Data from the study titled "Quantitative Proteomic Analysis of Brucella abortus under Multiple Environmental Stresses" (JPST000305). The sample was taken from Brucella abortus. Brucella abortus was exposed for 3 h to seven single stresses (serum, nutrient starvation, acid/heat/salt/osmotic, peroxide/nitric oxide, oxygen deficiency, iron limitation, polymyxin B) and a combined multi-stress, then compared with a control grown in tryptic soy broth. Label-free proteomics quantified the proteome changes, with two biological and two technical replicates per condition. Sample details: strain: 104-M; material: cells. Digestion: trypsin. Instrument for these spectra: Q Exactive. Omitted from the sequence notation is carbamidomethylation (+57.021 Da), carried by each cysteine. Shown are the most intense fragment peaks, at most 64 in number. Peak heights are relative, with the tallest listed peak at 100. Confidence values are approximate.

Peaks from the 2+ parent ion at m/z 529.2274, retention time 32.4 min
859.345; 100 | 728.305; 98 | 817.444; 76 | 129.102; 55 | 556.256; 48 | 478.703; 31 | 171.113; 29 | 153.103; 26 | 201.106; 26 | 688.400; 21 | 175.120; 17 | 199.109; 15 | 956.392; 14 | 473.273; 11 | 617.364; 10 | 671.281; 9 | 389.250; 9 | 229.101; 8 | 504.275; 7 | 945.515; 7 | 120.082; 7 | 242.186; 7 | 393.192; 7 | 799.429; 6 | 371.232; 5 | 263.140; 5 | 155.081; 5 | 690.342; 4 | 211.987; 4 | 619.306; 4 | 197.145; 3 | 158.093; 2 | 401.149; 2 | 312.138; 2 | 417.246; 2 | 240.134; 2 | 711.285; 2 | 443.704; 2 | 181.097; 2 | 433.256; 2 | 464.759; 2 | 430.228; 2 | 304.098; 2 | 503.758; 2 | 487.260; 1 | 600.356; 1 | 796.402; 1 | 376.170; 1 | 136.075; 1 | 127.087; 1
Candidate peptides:
* TPMGDYSMR [99%]
Elemental formula: C43H68N12O15S2; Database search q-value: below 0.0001; Protein: Leu/Ile/Val-binding protein homolog 4 (BruAb2_0024, Q57A58); Protein's organism: Brucella abortus; Observed mass: 1056.440 Da; Stretches of unproven order: S7-M8
Fragment annotation:
136.08 Y immonium
158.09 y1-NH3
171.11 a2
175.12 y1
181.10 b2-H2O
199.11 b2
201.11 internal PM-CO
229.10 internal PM
304.10 internal MGD
312.14 b3-H2O
376.17 y3-NH3
393.19 y3
401.15 internal PMGD
478.70 y8++
556.26 y4
671.28 y5
711.29 y6-NH3
728.31 y6
859.35 y7
956.39 y8
Looks chimeric with: LKEAIDLTR (2+, m/z 529.82): b2 242.19, b3 371.23, y3 389.25, y4 504.28, y5 617.36, y6 688.40, y7 817.44